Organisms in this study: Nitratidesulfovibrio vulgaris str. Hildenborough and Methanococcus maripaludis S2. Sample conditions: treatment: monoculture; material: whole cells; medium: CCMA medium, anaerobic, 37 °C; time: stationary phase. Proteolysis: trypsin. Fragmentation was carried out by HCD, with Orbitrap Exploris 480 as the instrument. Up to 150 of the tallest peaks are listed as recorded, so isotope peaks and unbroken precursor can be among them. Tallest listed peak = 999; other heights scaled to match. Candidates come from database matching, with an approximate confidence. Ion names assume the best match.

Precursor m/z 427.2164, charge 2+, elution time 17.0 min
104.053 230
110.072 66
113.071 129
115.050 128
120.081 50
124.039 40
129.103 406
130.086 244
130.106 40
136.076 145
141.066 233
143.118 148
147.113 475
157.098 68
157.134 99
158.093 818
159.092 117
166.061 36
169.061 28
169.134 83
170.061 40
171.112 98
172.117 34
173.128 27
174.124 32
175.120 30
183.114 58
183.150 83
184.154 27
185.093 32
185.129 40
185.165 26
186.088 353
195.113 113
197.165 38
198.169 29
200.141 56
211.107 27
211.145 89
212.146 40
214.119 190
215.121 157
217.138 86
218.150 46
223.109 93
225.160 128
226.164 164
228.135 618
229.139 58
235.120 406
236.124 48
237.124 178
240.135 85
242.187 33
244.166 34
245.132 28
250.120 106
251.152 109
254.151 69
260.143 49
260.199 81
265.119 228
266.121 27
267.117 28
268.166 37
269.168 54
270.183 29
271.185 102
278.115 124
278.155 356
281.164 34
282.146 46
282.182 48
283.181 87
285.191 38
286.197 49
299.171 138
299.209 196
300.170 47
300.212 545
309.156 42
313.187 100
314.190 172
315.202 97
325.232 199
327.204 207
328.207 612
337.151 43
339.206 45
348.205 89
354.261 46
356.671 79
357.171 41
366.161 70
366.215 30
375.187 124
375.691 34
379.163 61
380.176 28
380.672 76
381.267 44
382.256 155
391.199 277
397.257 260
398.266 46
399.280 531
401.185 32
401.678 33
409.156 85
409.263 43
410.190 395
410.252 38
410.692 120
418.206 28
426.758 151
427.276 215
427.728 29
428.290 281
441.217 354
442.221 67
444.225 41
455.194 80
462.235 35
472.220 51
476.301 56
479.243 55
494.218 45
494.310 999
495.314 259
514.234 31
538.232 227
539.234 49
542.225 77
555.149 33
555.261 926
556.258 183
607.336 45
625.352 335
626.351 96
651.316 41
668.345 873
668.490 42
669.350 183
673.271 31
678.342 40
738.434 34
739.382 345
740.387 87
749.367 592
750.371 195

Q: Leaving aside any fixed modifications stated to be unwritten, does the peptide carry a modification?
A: Negative.

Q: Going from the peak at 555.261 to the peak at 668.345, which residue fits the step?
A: The gap is 113.084, which matches leucine or isoleucine (L/I), residue mass 113.084.

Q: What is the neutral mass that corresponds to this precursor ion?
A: Neutral mass = 2 × (m/z − 1.00728) = 852.418 Da.

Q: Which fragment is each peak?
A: 104.053 M immonium, 129.103 y1-H2O, 130.086 y1-NH3, 130.106 y1-H2O iso1, 136.076 Y immonium, 147.113 y1, 158.093 a2, 169.061 b2-NH3, 186.088 b2, 260.143 y2-H2O, 278.155 y2, 281.164 b3-H2O, 282.146 b3-NH3, 299.171 b3, 391.199 internal-LNY, 409.156 internal-NYM, 441.217 y3, 442.221 y3 iso1, 462.235 internal-ALNY, 538.232 y4-NH3, 539.234 y4-NH3 iso1, 555.261 y4, 651.316 y5-NH3, 668.345 y5, 669.350 y5 iso1, 739.382 y6, 740.387 y6 iso1

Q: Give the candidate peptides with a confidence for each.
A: NALNYMK
P(correct): 99%

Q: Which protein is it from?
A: GTP1/OBG family:ATP/GTP-binding site motif A (P-loop):TGS domain (MMP1122, Q6LY69, Methanococcus maripaludis), residues 284 to 290.

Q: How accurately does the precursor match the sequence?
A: The computed m/z is 427.2155; the error is therefore +2.2 ppm.

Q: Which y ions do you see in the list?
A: y1, y2, y3, y4, y5 and y6.